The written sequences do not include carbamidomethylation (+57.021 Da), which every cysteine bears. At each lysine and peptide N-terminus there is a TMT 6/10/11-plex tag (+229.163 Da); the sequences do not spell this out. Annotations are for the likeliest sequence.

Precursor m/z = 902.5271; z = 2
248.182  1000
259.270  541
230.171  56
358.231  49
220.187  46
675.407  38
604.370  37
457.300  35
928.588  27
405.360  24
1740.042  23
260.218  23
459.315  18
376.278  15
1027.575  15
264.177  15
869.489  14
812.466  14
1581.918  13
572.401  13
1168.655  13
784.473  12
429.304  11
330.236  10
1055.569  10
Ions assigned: 230.17 tag ion, 330.24 a1, 358.23 b1, 376.28 y1, 429.30 a2, 457.30 b2, 459.32 y2-CH4SO, 572.40 y3-CH4SO, 604.37 b3, 675.41 b4, 784.47 a5, 812.47 b5, 869.49 b6, 928.59 y6-CH4SO, 1027.58 a7, 1055.57 b7, 1168.66 b8
Possible sequences:
1) QVFAHGWLLM(ox)K, probability 90%
Mods: oxidation on M10
Theoretical neutral mass: 1803.0271 Da
Share of listed intensity explained: 19%
Backbone bonds with an ion: 9 of 10
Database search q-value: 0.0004
Neutral mass: 1803.040 Da
Order not fixed by the main ion series: L9-M10

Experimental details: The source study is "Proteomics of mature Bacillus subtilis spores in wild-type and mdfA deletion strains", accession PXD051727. The sample derives from Bacillus subtilis PY79. The sample: strain: PY79; material: mature spores; extract: high pH reversed-phase peptide fraction; fraction: 8. Digestion was done with trypsin. Instrument for these spectra: Orbitrap Fusion.